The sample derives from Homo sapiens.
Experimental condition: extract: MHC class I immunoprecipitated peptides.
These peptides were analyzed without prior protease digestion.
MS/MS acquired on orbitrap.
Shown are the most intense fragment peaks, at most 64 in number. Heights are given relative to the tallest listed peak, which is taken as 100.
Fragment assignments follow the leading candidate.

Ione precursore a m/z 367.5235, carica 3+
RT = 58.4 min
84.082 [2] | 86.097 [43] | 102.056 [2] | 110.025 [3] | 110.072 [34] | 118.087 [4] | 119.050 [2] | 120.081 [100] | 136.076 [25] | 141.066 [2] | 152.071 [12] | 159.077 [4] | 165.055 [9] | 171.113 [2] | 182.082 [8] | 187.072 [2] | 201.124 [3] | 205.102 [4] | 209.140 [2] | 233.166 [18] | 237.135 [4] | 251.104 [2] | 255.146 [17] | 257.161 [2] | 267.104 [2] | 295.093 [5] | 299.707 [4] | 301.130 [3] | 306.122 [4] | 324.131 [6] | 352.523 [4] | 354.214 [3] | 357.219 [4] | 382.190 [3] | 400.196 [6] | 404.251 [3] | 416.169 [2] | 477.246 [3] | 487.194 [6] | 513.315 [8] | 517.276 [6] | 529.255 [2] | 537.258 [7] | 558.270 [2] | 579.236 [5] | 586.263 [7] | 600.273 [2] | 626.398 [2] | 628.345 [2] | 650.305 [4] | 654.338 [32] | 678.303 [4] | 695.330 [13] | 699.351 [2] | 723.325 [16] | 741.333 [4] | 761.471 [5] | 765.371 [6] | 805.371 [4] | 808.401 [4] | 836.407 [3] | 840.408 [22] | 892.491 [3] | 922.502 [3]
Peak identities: 86.10 is L/I immonium, 102.06 is E immonium, 110.07 is H immonium, 118.09 is y1, 120.08 is F immonium, 136.08 is Y immonium, 159.08 is int GE-CO, 171.11 is int IG, 187.07 is int GE, 233.17 is a2, 237.14 is y2-H2O, 255.15 is y2, 301.13 is int HY, 306.12 is int GEH-H2O, 324.13 is int GEH, 354.21 is y3, 400.20 is int HYV, 477.25 is y8++, 487.19 is int GEHY, 517.28 is y4, 537.26 is int HYVH, 654.34 is y5, 765.37 is y6-H2O, 840.41 is y7
Peptide: FIGEHYVHV (99%)
Modified residues: none
Share of listed intensity explained: 67%
Bonds covered: 7 of 8
Protein's organism: Homo sapiens
Order not shown by the fragments: G3-E4